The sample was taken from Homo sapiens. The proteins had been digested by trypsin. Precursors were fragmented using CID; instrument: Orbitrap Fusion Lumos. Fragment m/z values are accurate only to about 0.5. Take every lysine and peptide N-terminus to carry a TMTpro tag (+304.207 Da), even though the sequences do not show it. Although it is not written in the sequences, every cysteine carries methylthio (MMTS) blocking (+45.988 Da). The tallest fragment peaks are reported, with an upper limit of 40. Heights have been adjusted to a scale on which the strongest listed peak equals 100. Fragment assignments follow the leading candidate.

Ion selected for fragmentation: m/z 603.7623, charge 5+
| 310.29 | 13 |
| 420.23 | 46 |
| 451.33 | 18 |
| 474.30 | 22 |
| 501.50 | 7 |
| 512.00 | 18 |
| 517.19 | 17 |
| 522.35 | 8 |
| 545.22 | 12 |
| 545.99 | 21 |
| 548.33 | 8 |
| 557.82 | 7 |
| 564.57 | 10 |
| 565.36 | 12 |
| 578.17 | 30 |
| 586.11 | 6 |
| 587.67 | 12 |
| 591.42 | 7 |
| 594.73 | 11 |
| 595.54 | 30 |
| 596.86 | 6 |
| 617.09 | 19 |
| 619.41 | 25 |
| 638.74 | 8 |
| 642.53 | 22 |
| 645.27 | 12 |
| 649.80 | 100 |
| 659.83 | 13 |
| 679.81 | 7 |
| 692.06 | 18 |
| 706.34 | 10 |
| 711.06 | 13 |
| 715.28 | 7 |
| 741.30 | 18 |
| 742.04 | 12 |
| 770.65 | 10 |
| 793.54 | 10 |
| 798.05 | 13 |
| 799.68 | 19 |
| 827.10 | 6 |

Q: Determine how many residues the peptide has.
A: Length: 19 residues.

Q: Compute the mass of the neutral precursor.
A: M = (m/z − 1.00728) × 5 = 3013.775 Da.

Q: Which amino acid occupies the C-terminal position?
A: K (lysine).

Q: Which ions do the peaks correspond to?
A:
  310.29 y3^2+
  420.23 b1
  451.33 y1
  522.35 y2
  545.22 b12^3+
  578.17 y10^3+
  586.11 b8^2+
  619.41 y3
  642.53 b9^2+
  645.27 b3-H2O
  692.06 y7^2+
  706.34 y4
  711.06 b10^2+
  770.65 b15^3+
  798.05 y9^2+
  799.68 b16^3+

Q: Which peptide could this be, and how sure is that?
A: DSRPLSPILHIVKDESPAK
Confidence: 99%

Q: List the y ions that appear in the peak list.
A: y1, y2, y3, y4, y7, y9 and y10.